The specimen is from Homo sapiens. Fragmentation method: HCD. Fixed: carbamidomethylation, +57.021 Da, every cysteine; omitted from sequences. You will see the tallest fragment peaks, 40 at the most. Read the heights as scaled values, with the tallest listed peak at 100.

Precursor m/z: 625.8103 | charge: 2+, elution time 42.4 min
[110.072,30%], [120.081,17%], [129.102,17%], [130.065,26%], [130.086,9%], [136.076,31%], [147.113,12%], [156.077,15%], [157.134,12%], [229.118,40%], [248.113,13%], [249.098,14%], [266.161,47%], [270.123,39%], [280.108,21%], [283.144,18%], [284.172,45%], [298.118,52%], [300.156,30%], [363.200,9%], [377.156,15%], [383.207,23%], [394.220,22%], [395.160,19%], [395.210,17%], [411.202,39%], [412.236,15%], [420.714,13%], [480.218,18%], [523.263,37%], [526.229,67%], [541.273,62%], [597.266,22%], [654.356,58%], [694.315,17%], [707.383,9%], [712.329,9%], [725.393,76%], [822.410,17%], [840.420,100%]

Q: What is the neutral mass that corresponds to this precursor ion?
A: Using (m/z − 1.00728) × 2, the mass is 1249.606 Da.

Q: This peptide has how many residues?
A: Length: 10 residues.

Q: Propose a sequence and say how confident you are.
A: (pyro)-QWIDAIEQHK (99%)

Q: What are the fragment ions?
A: y7 (840.420) | y6 (725.393) | b4 (526.229) | y4 (541.273) | y5 (654.356) | b2 (298.118) | y2-H2O (266.161) | y2 (284.172) | int ID (229.118) | a2 (270.123) | b3 (411.202) | y4-H2O (523.263) | immonium H (110.072) | int IDA (300.156) | a3 (383.207) | b5 (597.266) | y3-H2O (394.220) | b2-H2O (280.108) | y7-H2O (822.410) | y1-H2O (129.102) | y7(2+) (420.714) | y1 (147.113) | y6(2+) (363.200) | y1-NH3 (130.086) | y6-H2O (707.383)

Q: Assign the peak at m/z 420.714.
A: What appears at m/z 420.714 is y7(2+), namely the last 7 residues (DAIEQHK), charge 2+.

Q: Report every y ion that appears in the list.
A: y1, y2, y4, y5, y6 and y7.

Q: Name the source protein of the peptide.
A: Ceramide transfer protein (CERT1, Q9Y5P4), residues 107 to 116.

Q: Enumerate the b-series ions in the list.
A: b2, b3, b4 and b5.